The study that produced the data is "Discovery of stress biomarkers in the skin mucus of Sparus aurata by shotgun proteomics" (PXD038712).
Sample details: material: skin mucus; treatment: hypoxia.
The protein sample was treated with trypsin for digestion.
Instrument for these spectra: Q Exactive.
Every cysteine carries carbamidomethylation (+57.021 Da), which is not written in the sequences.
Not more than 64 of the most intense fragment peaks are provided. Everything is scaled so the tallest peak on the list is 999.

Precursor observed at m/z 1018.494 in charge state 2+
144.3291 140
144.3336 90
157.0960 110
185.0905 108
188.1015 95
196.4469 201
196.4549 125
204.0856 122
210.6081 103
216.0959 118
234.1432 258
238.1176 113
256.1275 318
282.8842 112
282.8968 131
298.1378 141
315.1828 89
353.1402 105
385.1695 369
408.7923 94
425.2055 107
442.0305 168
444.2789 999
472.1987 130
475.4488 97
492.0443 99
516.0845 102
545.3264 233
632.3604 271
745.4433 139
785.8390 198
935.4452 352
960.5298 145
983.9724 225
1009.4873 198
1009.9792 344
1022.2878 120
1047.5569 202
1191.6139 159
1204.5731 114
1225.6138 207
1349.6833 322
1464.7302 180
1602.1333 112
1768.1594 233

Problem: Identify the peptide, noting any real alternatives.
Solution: SPAESTNGTGSSSQLSTPISK (confidence 99%)

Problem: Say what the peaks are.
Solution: a2 157.0960, b2 185.0905, int(TN-CO) 188.1015, int(TN) 216.0959, y2 234.1432, b3-H2O 238.1176, b3 256.1275, int(PAE) 298.1378, b4 385.1695, y4 444.2789, b5 472.1987, y5 545.3264, y6 632.3604, y7 745.4433, y9 960.5298, precursor-H2O 2+ 1009.4873, precursor-NH3 2+ 1009.9792, y10 1047.5569, y12 1191.6139, y14 1349.6833

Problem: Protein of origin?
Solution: Doublecortin domain-containing protein (dcx, A0A671YP67), residues 369 to 389.

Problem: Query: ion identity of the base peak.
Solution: The peak at m/z 444.2789 comes from y4, that is, the last 4 residues (PISK), charge 1+.

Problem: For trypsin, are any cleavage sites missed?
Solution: No site was missed.